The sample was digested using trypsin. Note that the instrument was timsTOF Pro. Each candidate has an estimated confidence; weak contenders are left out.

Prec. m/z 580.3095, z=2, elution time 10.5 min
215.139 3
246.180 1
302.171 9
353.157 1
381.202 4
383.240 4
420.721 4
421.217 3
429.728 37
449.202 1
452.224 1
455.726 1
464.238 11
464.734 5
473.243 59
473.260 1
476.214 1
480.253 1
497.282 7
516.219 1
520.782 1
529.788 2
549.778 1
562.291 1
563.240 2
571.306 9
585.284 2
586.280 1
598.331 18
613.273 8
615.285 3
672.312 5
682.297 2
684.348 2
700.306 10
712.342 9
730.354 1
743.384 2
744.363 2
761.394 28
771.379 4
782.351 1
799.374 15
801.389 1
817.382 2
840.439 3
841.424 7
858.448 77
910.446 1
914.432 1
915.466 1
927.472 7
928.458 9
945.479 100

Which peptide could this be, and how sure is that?
TISPYTNHVK (prob. 0.99)

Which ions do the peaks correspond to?
b2 = 215.139, y2 = 246.180, b3 = 302.171, int(TNH) = 353.157, y6 2+ = 381.202, y3 = 383.240, y7-H2O 2+ = 420.721, y7-NH3 2+ = 421.217, y7 2+ = 429.728, int(SPYT) = 449.202, int(TNHV) = 452.224, y8-H2O 2+ = 464.238, y8-NH3 2+ = 464.734, y8 2+ = 473.243, int(PYTN) = 476.214, y4-NH3 = 480.253, y4 = 497.282, int(YTNH) = 516.219, y9-H2O 2+ = 520.782, y9 2+ = 529.788, b5 = 562.291, prec-H2O 2+ = 571.306, y5 = 598.331, int(PYTNH) = 613.273, int(PYTNHV) = 712.342, y6-H2O = 743.384, y6-NH3 = 744.363, y6 = 761.394, y7-H2O = 840.439, y7-NH3 = 841.424, y7 = 858.448, b8 = 914.432, y8-H2O = 927.472, y8-NH3 = 928.458, y8 = 945.479

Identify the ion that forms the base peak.
m/z 945.479 = y8; the last 8 residues (SPYTNHVK), charge 1+.

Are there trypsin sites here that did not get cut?
None present.

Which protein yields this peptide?
glucan 1,3-beta-glucosidase (DAPK24_019460, A0AAV5R418, Pichia kluyveri), residues 50 to 59.

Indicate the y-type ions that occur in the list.
y2, y3, y4, y5, y6, y7, y8 and y9.